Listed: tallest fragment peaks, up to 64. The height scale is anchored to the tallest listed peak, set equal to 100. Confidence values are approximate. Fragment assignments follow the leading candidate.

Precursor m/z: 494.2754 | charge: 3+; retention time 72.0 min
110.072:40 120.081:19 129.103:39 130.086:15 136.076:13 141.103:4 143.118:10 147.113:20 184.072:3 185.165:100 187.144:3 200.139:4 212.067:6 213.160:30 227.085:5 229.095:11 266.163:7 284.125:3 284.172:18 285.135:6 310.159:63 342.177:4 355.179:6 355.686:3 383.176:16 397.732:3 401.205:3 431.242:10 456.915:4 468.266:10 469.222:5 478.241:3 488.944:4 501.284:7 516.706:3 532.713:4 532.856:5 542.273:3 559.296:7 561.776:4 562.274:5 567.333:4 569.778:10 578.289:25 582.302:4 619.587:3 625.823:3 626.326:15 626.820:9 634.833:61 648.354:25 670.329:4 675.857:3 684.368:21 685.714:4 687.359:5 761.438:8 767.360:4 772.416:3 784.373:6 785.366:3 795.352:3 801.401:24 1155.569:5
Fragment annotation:
m/z 185.165: a2
m/z 634.833: y11^2+
m/z 129.103: y1-18
m/z 213.160: b2
m/z 578.289: y10^2+
m/z 147.113: y1
m/z 120.081: immonium F
m/z 130.086: y1-17
m/z 136.076: immonium Y
m/z 569.778: y10-17^2+
m/z 1155.569: y10
m/z 625.823: y11-18^2+
Sequence: VLIQPEAFSVYSK, probability 0.75

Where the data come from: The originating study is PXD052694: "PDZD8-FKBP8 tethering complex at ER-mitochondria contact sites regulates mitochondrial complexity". Species sampled: Mus musculus. Conditions of this sample: strain: Neuro2a; material: cells; genotype: Pdzd8-V5-TurboID knock-in; treatment: biotin; dose: 50 µM; time: 30 min; medium: DMEM complete; extract: streptavidin-enriched biotinylated peptides. Peptides were generated by digestion with trypsin. Analysis was carried out on Q Exactive.